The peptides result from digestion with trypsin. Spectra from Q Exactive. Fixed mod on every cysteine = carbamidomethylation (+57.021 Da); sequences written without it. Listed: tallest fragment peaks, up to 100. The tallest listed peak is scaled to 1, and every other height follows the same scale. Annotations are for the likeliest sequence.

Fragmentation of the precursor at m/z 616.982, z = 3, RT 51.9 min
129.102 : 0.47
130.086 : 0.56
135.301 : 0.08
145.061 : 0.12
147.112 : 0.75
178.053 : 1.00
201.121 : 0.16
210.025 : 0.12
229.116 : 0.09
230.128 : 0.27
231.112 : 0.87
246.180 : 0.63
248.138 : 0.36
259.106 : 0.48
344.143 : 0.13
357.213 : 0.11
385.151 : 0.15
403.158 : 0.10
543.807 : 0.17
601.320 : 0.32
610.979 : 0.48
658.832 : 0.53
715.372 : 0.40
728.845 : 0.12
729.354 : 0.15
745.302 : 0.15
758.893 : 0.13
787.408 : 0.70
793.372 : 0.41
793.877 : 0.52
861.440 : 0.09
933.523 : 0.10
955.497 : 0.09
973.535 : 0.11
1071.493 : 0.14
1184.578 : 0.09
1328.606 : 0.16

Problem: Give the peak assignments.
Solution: 147.112: y1 +K | 246.180: y2 +V | 973.535: y8 | 543.807: y9²⁺ +L | 601.320: y10²⁺ +D | 658.832: y11²⁺ +D | 715.372: y12²⁺ +L | 758.893: y13²⁺ +S | 787.408: y14²⁺ +G | 129.102: y1-H2O | 130.086: y1-NH3 | 357.213: y3-H2O | 259.106: b2-NH3 | 403.158: b4-NH3 | 745.302: b7-H2O | 728.845: b13-H2O²⁺ | 729.354: b13-NH3²⁺ | 793.372: b14-H2O²⁺ | 793.877: b14-NH3²⁺ | 248.138: a2 | 610.979: p-H2O³⁺ | 145.061: internal GS | 201.121: internal SL | 229.116: internal LD | 344.143: internal LDD

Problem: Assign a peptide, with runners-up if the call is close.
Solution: QFGSLDDLIDRVDEVK - firm, 99%

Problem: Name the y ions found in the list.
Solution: y1, y2, y8, y9, y10, y11, y12, y13 and y14.

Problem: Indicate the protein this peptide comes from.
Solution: DNA polymerase I (polA, A0A9R0P256), residues 228 to 243.